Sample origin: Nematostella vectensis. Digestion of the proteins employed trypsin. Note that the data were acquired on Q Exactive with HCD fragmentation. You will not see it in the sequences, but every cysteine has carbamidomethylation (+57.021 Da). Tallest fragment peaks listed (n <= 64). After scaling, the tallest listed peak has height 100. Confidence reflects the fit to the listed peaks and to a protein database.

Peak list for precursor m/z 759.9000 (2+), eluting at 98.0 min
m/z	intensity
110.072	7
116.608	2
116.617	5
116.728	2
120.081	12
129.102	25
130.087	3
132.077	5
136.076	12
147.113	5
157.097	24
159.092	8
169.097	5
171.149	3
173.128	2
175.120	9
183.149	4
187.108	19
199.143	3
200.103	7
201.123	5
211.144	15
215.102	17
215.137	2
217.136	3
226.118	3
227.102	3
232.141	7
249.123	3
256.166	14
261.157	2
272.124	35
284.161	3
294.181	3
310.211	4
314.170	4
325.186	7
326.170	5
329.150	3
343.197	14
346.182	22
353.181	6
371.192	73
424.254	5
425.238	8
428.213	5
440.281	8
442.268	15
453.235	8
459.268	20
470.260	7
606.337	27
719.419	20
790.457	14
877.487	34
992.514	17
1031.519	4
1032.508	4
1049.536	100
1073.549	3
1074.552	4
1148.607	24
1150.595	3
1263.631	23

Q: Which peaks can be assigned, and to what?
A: 175.120: y1; 232.141: y2; 346.182: y3; 459.268: y4; 606.337: y5; 719.419: y6; 790.457: y7; 877.487: y8; 992.514: y9; 1049.536: y10; 1148.607: y11; 1263.631: y12; 157.097: b2; 256.166: b3; 371.192: b4; 470.260: b5; 1031.519: y10-18; 1032.508: y10-17; 353.181: b4-18; 129.102: a2; 343.197: a4; 442.268: a5; 187.108: int. VD-28; 215.102: int. VD; 261.157: int. LF; 272.124: int. GVD; 314.170: int. VDV; 120.081: imm F

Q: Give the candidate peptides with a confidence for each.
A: {"VGVDVGDSALFINGR": "near certain, 99%"}